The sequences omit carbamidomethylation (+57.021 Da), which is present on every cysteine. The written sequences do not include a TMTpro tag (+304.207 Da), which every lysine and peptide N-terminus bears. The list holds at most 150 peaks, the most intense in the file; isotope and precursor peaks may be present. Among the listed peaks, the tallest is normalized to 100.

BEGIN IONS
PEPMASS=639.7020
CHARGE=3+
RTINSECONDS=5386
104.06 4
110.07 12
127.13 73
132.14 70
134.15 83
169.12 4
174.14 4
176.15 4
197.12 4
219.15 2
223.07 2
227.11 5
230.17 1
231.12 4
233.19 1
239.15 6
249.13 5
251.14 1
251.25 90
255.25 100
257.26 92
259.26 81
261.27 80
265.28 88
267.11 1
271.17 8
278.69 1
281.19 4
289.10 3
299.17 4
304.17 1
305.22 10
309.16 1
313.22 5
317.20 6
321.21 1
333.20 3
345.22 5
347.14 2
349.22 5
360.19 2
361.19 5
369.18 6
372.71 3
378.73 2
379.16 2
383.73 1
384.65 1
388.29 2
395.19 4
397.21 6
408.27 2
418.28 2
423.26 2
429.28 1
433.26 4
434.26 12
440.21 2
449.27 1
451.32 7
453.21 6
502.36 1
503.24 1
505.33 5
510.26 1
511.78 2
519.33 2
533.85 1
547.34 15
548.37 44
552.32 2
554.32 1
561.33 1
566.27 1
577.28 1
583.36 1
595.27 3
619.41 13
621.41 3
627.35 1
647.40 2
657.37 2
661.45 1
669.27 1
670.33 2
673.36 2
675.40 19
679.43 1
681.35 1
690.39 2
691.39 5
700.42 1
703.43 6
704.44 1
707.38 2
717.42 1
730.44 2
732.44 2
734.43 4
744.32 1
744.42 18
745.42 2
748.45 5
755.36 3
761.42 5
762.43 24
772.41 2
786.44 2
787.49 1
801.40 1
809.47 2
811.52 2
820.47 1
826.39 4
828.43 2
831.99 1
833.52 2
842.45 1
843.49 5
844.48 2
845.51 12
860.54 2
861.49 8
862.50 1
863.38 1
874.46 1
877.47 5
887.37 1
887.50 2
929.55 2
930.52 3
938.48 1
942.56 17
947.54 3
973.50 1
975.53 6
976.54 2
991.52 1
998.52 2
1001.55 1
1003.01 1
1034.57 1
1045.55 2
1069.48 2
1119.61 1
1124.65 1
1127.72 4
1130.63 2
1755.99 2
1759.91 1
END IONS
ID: ELQSVNPPEAPK
Chance of being right: 0.99
Mods: only the fixed ones
Precursor error: -1.2 ppm
Intensity explained: 35%
Bond coverage: 11 of 11
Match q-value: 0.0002
Observed mass: 1916.084 Da
Peak labels: {"127.13": "reporter", "132.14": "reporter", "134.15": "reporter", "395.19": "int. PPEA", "423.26": "y5^2", "434.26": "b1", "451.32": "y1", "547.34": "b2", "548.37": "y2", "619.41": "y3", "647.40": "a3", "675.40": "b3", "730.44": "y4-H2O", "734.43": "a4", "744.42": "b4-H2O", "748.45": "y4", "762.43": "b4", "843.49": "b5-H2O", "844.48": "b5-NH3", "845.51": "y5", "861.49": "b5", "862.50": "b5 M+1", "942.56": "y6", "975.53": "b6", "976.54": "b6 M+1"}

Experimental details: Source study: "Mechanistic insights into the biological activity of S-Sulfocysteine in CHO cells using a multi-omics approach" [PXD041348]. Taxon: Cricetulus griseus. Sample conditions: run type: fraction series; strain: CHO-K1 GS; material: cells; extract: tryptic peptides, high pH reversed-phase fraction; fraction: fraction 2. Peptides were produced with trypsin as the protease. Instrument = timsTOF Pro.